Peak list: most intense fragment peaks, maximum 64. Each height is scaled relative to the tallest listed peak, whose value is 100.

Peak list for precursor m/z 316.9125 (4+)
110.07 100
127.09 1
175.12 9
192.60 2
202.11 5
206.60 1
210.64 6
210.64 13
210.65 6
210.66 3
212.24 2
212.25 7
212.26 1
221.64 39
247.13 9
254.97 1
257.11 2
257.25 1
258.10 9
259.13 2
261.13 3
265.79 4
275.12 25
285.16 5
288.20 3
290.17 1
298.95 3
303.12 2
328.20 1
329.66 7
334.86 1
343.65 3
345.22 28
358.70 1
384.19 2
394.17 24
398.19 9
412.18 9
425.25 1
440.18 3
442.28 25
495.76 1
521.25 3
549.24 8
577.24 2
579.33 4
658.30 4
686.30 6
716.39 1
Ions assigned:
  110.07 imm(H)
  175.12 y1
  206.60 b3++
  221.64 y4++
  247.13 a2
  257.11 b2-H2O
  275.12 b2
  285.16 y7+++
  288.20 y2
  290.17 y5++
  328.20 y3-NH3
  343.65 b5++
  345.22 y3
  358.70 y6++
  384.19 a3
  394.17 b3-H2O
  412.18 b3
  425.25 y4-NH3
  442.28 y4
  495.76 y8++
  521.25 a4
  549.24 b4
  579.33 y5
  658.30 a5
  686.30 b5
  716.39 y6
Interpretation: HHHHHHPGLR [0.99]
Mods: none
Calculated monoisotopic mass: 1263.6234 Da
Observed mass: 1263.621 Da
Order not fixed by the main ion series: none

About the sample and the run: Biological source: Homo sapiens. Recorded for this sample: strain: U2OS; material: cells; extract: SUMO-modified peptides enriched; method: Q Exactive HF, fractionated; fraction: fraction 5. Fragmentation = HCD.